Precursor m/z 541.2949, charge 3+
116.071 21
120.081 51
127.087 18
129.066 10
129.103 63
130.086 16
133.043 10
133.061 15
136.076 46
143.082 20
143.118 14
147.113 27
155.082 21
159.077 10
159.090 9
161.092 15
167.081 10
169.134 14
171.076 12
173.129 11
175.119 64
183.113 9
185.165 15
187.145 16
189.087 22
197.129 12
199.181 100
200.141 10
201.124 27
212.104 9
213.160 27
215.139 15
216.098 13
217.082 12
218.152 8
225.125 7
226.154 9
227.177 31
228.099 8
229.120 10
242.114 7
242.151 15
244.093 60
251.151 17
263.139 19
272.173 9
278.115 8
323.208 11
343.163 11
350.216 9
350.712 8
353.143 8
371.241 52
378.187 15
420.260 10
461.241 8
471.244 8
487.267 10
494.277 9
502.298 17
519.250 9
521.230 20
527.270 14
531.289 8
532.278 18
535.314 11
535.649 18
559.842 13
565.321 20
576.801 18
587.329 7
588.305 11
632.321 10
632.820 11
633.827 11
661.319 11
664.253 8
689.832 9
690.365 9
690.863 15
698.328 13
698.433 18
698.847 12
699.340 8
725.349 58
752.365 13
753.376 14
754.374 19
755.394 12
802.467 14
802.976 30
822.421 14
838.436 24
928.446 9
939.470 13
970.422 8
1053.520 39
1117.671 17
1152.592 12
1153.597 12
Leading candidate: LLDQVNTIC[+57.0215]GHPVR
Probability correct: 99%
PTMs: carbamidomethylation on C9
Elemental formula: C69H116N22O21S
Theoretical neutral mass: 1620.8406 Da
Share of listed intensity explained: 29%
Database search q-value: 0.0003
Measured neutral mass: 1620.863 Da
Stretches of unproven order: D3-Q4, G10-H11, P12-V13
Fragment ions:
175.12 y1
371.24 y3
565.32 y5
725.35 y6
838.44 y7
939.47 y8
1053.52 y9
527.27 y9++
1152.59 y10
576.80 y10++
227.18 b2
461.24 y8-H2O++
632.32 y11-NH3++
689.83 y12-NH3++
199.18 a2
343.16 internal DQV
133.04 imm. C(cam)
632.82 y11-NH3++ 13C
1153.60 y10 13C

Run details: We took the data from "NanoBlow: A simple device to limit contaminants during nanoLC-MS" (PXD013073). Biological source: Mus musculus. Sample details: material: brain tryptic digest; dose: 100 ng peptide injected. Peptides were generated by digestion with trypsin. Recorded with HCD fragmentation (instrument: Q Exactive).